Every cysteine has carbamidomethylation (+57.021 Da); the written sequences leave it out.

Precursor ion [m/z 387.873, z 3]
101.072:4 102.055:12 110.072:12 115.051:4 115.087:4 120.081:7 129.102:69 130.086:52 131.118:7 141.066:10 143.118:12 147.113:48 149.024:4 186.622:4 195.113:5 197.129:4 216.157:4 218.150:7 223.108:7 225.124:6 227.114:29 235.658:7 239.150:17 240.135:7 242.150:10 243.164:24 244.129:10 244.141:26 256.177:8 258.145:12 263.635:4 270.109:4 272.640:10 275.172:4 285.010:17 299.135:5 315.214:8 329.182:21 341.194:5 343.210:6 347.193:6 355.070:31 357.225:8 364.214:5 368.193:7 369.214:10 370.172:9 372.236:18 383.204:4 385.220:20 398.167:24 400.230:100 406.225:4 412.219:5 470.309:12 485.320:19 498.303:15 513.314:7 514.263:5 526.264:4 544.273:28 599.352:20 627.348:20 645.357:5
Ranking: unassigned
Precursor neutral mass: 1160.597 Da

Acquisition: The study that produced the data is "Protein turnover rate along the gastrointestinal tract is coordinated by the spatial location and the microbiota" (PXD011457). Sampled organism(s): Mus musculus. Conditions of this sample: fraction: SAX fraction pH 11. Protease used: trypsin. Acquired with HCD fragmentation.